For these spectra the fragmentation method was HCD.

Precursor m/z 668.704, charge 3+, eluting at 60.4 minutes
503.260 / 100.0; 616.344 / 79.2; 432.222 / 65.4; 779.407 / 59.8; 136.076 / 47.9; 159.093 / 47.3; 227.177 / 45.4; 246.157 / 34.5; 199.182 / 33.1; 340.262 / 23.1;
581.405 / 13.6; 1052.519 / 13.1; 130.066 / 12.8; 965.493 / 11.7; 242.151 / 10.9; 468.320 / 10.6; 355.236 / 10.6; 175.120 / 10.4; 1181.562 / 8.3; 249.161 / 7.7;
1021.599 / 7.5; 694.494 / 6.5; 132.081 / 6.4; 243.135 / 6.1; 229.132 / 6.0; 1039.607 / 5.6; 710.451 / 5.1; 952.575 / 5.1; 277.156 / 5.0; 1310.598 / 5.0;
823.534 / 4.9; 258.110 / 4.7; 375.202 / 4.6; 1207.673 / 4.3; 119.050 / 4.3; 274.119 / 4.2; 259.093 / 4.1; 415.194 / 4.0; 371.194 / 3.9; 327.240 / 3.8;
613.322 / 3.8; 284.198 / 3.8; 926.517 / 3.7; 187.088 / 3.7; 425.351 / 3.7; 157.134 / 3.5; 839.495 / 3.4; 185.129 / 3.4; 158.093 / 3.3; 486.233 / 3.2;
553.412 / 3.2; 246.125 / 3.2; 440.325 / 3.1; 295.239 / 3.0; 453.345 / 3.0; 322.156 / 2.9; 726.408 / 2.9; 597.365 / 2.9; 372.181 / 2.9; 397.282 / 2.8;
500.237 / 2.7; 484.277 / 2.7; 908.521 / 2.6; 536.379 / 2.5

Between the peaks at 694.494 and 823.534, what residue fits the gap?
It works out to 129.040, which fits glutamate (E) (residue mass 129.043).

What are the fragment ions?
m/z 136.076: Imm-Y
m/z 157.134: internal AL-28
m/z 158.093: y1-17
m/z 159.093: Imm-W
m/z 175.120: y1
m/z 185.129: internal AL
m/z 199.182: a2
m/z 227.177: b2
m/z 229.132: y2-17
m/z 242.151: internal IGA
m/z 243.135: internal LE
m/z 246.125: internal SW-28
m/z 246.157: y2
m/z 249.161: internal YL-28
m/z 258.110: internal AGE
m/z 259.093: internal EE
m/z 274.119: internal SW
m/z 277.156: internal YL
m/z 284.198: internal LIG
m/z 340.262: b3
m/z 355.236: internal LIGA
m/z 371.194: internal GALE
m/z 372.181: internal LEE
m/z 375.202: y3
m/z 397.282: internal LLIG
m/z 415.194: y4-17
m/z 425.351: a4
m/z 432.222: y4
m/z 453.345: b4
m/z 486.233: y5-17
m/z 503.260: y5
m/z 553.412: a6
m/z 581.405: b6
m/z 616.344: y6
m/z 694.494: b7
m/z 779.407: y7
m/z 823.534: b8
m/z 952.575: b9
m/z 965.493: y8
m/z 1021.599: b10-18
m/z 1039.607: b10
m/z 1052.519: y9
m/z 1181.562: y10
m/z 1207.673: b11-18
m/z 1310.598: y11

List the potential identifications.
* LLLIGALEESWYLAGEAR (confident)

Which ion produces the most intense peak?
m/z 503.260 corresponds to y5, i.e. the last 5 residues (AGEAR), charge 1+.

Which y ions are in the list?
y1, y2, y3, y4, y5, y6, y7, y8, y9, y10 and y11.

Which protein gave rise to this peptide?
Phenylethanolamine N-methyltransferase (PNMT, P11086), residues 211 to 228.

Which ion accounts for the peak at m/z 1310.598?
You are looking at y11 at m/z 1310.598, which corresponds to the last 11 residues (EESWYLAGEAR), charge 1+.